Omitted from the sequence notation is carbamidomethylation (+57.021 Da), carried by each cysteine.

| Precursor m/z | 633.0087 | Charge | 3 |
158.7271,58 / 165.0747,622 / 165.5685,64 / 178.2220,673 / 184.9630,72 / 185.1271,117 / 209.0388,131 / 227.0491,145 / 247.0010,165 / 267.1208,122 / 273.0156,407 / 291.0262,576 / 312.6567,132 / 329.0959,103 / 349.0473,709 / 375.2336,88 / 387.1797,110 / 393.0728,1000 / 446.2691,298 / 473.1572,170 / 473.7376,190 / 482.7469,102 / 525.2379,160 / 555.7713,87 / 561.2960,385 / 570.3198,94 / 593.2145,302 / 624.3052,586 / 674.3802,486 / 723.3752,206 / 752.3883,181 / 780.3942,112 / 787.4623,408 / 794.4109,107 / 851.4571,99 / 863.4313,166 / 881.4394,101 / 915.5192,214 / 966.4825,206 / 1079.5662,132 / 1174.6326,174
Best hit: HSSVNVVGTTQLLDALSR, near certain, 99%
PTMs: none; Monoisotopic mass: 1896.0065 Da; Precursor mass error: -1.2 ppm; Bonds covered: 11 of 17; Measured neutral mass: 1896.004 Da; Order taken from the database: H1-N5, L16-R18
What each peak is: 624.3052 = b6 | 674.3802 = y6 | 787.4623 = y7 | 561.2960 = y5 | 446.2691 = y4 | 915.5192 = y8 | 723.3752 = b7 | 1174.6326 = y11 | 863.4313 = b9-18 | 525.2379 = b5 | 312.6567 = b6^2 | 780.3942 = b8 | 482.7469 = b10-18^2 | 881.4394 = b9 | 375.2336 = y3 | 555.7713 = b11^2
Probable second peptide in the scan: LALDVEIATYR, 2+, precursor 632.35. Ions: 185.1271 = b2 | 752.3883 = y6 | 851.4571 = y7 | 966.4825 = y8 | 1079.5662 = y9

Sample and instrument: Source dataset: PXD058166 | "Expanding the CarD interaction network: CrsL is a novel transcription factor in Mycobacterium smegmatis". The sample comes from Mycolicibacterium smegmatis. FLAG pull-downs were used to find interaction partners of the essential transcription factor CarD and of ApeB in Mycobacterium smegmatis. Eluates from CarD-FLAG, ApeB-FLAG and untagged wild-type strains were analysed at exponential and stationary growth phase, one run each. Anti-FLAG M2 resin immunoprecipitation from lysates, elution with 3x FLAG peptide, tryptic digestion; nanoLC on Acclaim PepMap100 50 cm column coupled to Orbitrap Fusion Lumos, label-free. Sample details: material: cells; genotype: CarD-FLAG; treatment: anhydrotetracycline induction; dose: 1 ng/mL anhydrotetracycline; time: stationary phase (24 h); medium: Middlebrook 7H9 with 0.2% glycerol and 0.05% Tween 80; extract: anti-FLAG immunoprecipitation eluate. Digestion was done with trypsin. Fragment spectra were generated by HCD and measured on Orbitrap Fusion Lumos.